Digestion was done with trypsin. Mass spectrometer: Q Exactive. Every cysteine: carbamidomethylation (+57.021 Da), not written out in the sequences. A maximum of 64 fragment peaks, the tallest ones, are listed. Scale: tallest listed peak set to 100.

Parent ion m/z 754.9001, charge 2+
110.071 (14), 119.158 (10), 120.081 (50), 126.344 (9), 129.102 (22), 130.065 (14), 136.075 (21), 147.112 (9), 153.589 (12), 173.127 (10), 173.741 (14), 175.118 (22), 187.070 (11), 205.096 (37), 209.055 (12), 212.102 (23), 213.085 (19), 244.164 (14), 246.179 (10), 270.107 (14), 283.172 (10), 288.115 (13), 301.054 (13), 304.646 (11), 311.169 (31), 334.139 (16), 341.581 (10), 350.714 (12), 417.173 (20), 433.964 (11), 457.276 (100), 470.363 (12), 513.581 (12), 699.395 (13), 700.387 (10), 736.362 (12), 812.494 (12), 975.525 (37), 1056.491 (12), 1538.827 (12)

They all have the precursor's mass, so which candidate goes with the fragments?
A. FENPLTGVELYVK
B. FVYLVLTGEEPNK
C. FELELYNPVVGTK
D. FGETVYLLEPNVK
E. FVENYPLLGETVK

Which one? D, FGETVYLLEPNVK.

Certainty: 99%
Peak identities:
147.112	y1
246.179	y2
457.276	y4
699.395	y6
812.494	y7
975.525	y8
205.096	b2
334.139	b3
129.102	y1-18
417.173	b4-18
270.107	internal GET-18
288.115	internal GET
311.169	internal PNV
120.081	imm F
136.075	imm Y